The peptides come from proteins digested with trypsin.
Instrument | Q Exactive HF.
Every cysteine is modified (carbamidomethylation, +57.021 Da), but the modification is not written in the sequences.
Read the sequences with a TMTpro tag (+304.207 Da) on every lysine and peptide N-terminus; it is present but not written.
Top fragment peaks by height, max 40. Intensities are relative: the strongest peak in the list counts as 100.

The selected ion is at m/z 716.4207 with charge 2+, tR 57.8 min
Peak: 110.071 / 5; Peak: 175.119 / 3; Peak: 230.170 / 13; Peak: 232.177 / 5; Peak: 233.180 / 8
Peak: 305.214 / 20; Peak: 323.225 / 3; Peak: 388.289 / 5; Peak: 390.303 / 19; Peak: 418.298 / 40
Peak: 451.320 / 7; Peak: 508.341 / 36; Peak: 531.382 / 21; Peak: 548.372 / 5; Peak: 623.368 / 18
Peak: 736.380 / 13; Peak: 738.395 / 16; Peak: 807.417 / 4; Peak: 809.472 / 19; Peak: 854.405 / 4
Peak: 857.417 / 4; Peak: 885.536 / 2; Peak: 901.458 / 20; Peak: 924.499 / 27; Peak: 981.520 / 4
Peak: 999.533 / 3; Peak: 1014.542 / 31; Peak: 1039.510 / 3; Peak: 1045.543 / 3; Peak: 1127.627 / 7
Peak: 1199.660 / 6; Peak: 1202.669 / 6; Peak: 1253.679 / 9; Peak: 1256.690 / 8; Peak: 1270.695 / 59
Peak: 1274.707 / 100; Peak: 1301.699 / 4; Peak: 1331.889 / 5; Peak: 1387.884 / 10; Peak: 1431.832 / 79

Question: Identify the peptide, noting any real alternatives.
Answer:
- ILYDDGK, probability 99%

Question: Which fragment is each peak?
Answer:
451.320	y1
508.341	y2
623.368	y3
738.395	y4
901.458	y5
1014.542	y6
418.298	b1
531.382	b2
809.472	b4
924.499	b5
981.520	b6
390.303	a1
1431.832	p
305.214	intact tag

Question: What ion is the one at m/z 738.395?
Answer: What appears at m/z 738.395 is y4, namely the last 4 residues (DDGK), charge 1+.

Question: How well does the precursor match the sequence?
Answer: The expected m/z is 716.4206, making the error +0.2 ppm.